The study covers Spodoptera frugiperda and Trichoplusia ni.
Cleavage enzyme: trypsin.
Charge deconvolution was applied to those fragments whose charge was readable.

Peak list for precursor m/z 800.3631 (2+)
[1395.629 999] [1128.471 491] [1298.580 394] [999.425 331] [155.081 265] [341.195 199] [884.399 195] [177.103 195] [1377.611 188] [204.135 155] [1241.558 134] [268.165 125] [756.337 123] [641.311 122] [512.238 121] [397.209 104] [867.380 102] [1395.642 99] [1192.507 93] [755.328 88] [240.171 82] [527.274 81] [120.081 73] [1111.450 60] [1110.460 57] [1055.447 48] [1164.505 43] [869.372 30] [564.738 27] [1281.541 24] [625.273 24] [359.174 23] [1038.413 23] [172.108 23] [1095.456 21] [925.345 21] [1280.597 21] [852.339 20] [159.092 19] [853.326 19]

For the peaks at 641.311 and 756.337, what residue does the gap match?
Observed difference: 115.026. Matching residue: aspartate (D). Residue mass: 115.027.

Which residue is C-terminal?
Residue: lysine (K).

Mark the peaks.
204.135 = y2; 341.195 = y3; 527.274 = y4; 641.311 = y5; 756.337 = y6; 884.399 = y7; 999.425 = y8; 1128.471 = y9; 564.738 = y9++; 1241.558 = y10; 1298.580 = y11; 1395.629 = y12; 359.174 = b4; 867.380 = y7-NH3; 1110.460 = y9-H2O; 1111.450 = y9-NH3; 1281.541 = y11-NH3; 1377.611 = y12-H2O; 1055.447 = b10-H2O; 177.103 = a2; 155.081 = PG internal; 268.165 = PGI internal; 397.209 = PGIE internal; 512.238 = PGIED internal; 120.081 = Imm-F; 159.092 = Imm-W

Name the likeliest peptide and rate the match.
GFPGIEDQDNWHGK, probability 99%